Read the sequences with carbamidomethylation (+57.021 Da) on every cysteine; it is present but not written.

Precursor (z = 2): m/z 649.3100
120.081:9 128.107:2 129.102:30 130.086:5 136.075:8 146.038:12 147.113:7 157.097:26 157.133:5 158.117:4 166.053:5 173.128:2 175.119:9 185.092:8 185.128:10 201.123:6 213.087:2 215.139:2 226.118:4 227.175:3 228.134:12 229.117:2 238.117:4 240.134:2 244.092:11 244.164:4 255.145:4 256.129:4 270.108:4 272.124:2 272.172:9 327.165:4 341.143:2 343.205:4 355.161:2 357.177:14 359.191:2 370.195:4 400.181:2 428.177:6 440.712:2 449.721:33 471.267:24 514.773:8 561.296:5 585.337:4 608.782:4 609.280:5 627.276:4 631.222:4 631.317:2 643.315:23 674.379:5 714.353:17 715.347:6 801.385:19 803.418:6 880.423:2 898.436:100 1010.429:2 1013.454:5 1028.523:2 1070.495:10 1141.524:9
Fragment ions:
129.102  a1
157.097  b1
175.119  y1
185.092  int. PS
213.087  int. DP
228.134  b2
238.117  int. PSA-H2O
240.134  int. AAP
244.092  int. AGD
255.145  y2-NH3
256.129  int. PSA
270.108  int. GDP
272.172  y2
341.143  int. AGDP
343.205  y3
400.181  b4
428.177  int. PSAGD
440.712  y10-H2O++
449.721  y10++
471.267  y5
643.315  y7
714.353  y8
801.385  y9
880.423  y10-H2O
898.436  y10
1013.454  y11
1070.495  y12
1141.524  y13
Putative peptide: [Carbamyl]-LAGDPSAGDGAAPR
Conf.: firm, 99%
PTMs: carbamylation on the N-terminus; Chemical formula: C52H84N18O21; Monoisotopic mass: 1296.6058 Da; Precursor mass error: -0.3 ppm; Matched intensity: 68%; Backbone bonds with an ion: 11 of 13; Taxon: Homo sapiens; Measured neutral mass: 1296.605 Da

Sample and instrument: The sample originates from Homo sapiens. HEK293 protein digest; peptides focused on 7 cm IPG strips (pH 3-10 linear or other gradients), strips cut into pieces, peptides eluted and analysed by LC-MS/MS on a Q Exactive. Sample conditions: run type: fraction series; strain: HEK293; material: cells; dose: 250 µg peptide; fraction: 01. Protease used: trypsin. Fragmentation: HCD.